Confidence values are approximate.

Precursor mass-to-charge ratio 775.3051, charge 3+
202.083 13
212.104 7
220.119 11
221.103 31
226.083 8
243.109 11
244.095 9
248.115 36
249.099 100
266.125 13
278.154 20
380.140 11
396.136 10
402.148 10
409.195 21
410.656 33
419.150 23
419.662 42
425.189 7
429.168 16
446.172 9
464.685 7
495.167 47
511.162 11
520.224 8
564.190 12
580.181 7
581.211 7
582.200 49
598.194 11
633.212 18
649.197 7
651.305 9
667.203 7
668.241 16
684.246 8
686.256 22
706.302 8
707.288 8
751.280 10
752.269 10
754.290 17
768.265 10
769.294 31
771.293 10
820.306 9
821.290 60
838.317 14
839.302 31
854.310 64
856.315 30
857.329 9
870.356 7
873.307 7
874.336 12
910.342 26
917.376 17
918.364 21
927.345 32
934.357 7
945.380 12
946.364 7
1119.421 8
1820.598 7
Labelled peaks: 278.154 = y2; 425.189 = y3; 266.125 = b2; 686.256 = b6; 874.336 = b8; 945.380 = b9; 706.302 = y6-CH4SO; 248.115 = b2-H2O; 249.099 = b2-NH3; 380.140 = b3-NH3; 495.167 = b4-NH3; 581.211 = b5-H2O; 582.200 = b5-NH3; 668.241 = b6-H2O; 856.315 = b8-H2O; 464.685 = b9-NH3 2+; 820.306 = b16-H2O 2+; 917.376 = a9
Assignment: QHMDSSTSAASSSNYCNQM(+15.99)MK
Match confidence: medium
Close rivals: QHM(+15.99)DSSTSAASSSNYCNQMMK - very low
Precursor neutral mass: 2322.893 Da

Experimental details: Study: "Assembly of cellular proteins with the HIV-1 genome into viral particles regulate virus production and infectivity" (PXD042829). The sample under study is from Homo sapiens. The sample: strain: SupT1; material: virion RNA interactome capture eluate (oligo(dT) capture of purified viral particles). Digest: trypsin. Analysis was carried out on Q Exactive. Fragment m/z values are singly charged equivalents where a charge could be assigned, and as recorded otherwise.